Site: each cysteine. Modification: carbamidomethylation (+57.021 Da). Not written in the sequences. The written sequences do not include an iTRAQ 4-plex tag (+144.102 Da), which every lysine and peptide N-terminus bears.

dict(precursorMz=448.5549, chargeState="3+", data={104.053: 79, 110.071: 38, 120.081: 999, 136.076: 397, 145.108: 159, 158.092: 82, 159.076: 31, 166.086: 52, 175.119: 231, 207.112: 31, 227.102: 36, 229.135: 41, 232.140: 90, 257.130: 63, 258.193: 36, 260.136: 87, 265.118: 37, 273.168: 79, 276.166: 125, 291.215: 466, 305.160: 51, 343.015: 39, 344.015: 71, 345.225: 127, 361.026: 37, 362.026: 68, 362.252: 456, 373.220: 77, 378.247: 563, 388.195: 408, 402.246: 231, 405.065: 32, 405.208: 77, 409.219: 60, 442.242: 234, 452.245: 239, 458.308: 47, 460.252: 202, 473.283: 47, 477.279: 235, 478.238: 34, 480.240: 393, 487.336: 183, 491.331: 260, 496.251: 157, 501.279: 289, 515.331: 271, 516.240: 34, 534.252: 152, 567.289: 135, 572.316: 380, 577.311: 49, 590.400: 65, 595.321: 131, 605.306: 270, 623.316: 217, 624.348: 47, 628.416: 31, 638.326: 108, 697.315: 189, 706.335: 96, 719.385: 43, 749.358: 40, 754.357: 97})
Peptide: MGFPEAASSFR [firm]
Mods: only the fixed ones; Molecular formula: C57[13C]3H90N15[15N]O17S; Calculated mass: 1342.6462 Da; Error: -2.4 ppm; Share of listed intensity explained: 28%; Neutral mass: 1342.643 Da; Residues the ladder does not order: M1-F3, P4-E5, S9-F10
Annotation: 120.081 [immonium F], 480.240 [b3], 452.245 [a3], 175.119 [y1], 145.108 [intact tag], 496.251 [y4], 567.289 [y5], 638.326 [y6], 706.335 [b5], 158.092 [y1-NH3], 104.053 [immonium M], 409.219 [y3], 305.160 [y2-NH3], 749.358 [y7-H2O], 478.238 [y4-H2O]

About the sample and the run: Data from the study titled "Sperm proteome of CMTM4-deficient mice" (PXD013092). Sample from Mus musculus. The sample: material: sperm; itraq mix: Cmtm4 knockout and wild type. enzyme=trypsin. For these measurements the instrument was Q Exactive.